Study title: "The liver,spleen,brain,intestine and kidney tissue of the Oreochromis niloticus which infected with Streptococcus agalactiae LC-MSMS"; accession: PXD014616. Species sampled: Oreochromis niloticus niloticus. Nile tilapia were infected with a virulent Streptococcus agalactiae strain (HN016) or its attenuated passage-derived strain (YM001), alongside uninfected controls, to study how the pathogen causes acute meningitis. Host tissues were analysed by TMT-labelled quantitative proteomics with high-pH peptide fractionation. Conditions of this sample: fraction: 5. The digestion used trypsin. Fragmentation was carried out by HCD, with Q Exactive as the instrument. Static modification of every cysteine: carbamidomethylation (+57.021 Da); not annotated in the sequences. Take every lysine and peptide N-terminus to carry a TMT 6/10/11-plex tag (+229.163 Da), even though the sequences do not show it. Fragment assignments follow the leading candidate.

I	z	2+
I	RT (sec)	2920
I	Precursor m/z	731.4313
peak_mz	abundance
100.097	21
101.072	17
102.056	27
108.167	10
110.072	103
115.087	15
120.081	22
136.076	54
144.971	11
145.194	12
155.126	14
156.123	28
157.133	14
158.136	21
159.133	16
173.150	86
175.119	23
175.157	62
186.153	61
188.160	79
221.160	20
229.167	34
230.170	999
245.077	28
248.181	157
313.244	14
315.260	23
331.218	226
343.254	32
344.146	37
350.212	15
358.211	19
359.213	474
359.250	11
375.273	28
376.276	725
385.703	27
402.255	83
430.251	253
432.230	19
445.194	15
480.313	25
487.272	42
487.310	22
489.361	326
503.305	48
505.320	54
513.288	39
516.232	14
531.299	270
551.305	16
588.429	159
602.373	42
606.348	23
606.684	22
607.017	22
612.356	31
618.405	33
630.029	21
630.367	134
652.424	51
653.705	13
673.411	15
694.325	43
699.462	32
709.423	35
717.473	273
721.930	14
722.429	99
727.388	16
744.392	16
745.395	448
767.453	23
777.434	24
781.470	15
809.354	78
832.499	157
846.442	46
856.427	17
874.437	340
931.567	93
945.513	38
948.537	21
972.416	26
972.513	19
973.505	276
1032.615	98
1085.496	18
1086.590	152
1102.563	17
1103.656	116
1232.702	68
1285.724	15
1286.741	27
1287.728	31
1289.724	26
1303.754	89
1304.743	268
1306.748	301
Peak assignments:
- Imm-E, 102.06
- intact tag, 230.17
- int(DE), 245.08
- a1, 331.22
- int(VDE), 344.15
- b1, 359.21
- y1-NH3, 359.25
- y1, 376.28
- a2, 402.26
- b2, 430.25
- int(TVDE), 445.19
- y2, 489.36
- a3, 503.31
- b3-H2O, 513.29
- b3, 531.30
- y3, 588.43
- a4, 602.37
- b4-H2O, 612.36
- b4, 630.37
- y4-H2O, 699.46
- y4, 717.47
- p-H2O 2+, 722.43
- b5-H2O, 727.39
- b5, 745.40
- y5, 832.50
- a6, 846.44
- b6-H2O, 856.43
- b6, 874.44
- y6, 931.57
- a7, 945.51
- b7, 973.51
- y7, 1032.62
- b8, 1086.59
- y8, 1103.66
Peptide call: EATVDEVIK
Confidence: near certain, 99%
Modified residues: only the fixed ones
Matched intensity: 70%
Backbone bonds with an ion: 8 of 8
Source protein: DNA damage-binding protein 1 (DDB1, A0A669EFJ3)
Position in protein: 1123-1131
Organism: Oreochromis niloticus
Precursor neutral mass: 1460.848 Da
Residues the ladder does not order: none